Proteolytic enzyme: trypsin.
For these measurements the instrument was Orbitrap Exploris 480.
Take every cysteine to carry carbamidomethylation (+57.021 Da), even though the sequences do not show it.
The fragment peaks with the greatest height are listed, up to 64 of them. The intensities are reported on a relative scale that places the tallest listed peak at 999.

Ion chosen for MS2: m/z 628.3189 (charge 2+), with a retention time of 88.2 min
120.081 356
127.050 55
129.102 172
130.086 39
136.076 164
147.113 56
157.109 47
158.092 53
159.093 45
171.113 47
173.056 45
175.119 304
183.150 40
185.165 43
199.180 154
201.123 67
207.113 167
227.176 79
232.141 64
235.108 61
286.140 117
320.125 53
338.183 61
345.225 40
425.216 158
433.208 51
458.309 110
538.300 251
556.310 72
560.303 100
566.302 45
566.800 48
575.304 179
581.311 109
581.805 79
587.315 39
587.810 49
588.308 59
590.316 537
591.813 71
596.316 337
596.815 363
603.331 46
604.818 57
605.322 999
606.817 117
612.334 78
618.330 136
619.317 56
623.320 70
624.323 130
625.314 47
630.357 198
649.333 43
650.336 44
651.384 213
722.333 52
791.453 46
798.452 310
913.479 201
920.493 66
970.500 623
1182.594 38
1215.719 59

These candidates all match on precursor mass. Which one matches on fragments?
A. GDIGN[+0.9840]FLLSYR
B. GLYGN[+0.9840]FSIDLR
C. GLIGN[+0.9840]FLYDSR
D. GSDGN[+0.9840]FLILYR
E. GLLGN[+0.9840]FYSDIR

Candidate A, GDIGN[+0.9840]FLLSYR.

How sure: very strong, 99%
Annotated peaks: y8 (970.500); Imm-F (120.081); y6 (798.452); y1 (175.119); y4 (538.300); y5 (651.384); y7 (913.479); Imm-Y (136.076); y3 (425.216); b3 (286.140); y2 (338.183); precursor-H2O^2 (619.317); int GN[+0.9840]F (320.125); y1-NH3 (158.092); int IGN[+0.9840]F (433.208); y1-H2O (157.109); b2 (173.056)